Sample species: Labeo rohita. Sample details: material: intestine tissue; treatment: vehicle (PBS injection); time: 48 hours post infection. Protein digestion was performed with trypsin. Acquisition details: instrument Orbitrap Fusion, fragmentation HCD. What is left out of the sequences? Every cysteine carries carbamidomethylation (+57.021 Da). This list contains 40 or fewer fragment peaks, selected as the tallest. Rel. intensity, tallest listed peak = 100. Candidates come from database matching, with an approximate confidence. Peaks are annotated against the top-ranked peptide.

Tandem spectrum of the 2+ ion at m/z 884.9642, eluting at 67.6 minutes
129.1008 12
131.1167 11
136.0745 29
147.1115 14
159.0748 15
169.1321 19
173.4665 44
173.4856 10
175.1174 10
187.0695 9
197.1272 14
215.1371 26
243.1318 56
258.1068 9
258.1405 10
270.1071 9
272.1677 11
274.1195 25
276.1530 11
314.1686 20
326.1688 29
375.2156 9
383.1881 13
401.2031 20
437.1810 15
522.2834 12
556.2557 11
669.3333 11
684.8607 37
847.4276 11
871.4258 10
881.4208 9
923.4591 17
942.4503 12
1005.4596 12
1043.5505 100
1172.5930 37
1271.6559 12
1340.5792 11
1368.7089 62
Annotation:
| m/z | ion |
|---|---|
| 147.1115 | y1 +K |
| 276.1530 | y2 +E |
| 375.2156 | y3 +V |
| 847.4276 | y7 |
| 1043.5505 | y9 +PV |
| 522.2834 | y9++ |
| 1172.5930 | y10 +E |
| 1271.6559 | y11 +V |
| 1368.7089 | y12 +P |
| 684.8607 | y12++ |
| 243.1318 | b2 +LE |
| 314.1686 | b3 +A |
| 401.2031 | b4 +S |
| 129.1008 | y1-H2O |
| 258.1405 | y2-H2O |
| 383.1881 | b4-H2O |
| 215.1371 | a2 |
| 159.0748 | internal AS |
| 169.1321 | internal PV-CO |
| 197.1272 | internal PV |
| 326.1688 | internal PVE |
| 556.2557 | internal PVTEE |
Likeliest peptide: LEASPVEPVTEEIVEK
Assignment confidence: 99%
PTMs: none | Molecular formula: C78H129N17O29 | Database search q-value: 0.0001 | Source protein: Calphotin-like isoform X1 (ROHU_010073, A0A498LYL1) | Location: 342-357 | Observed mass: 1767.914 Da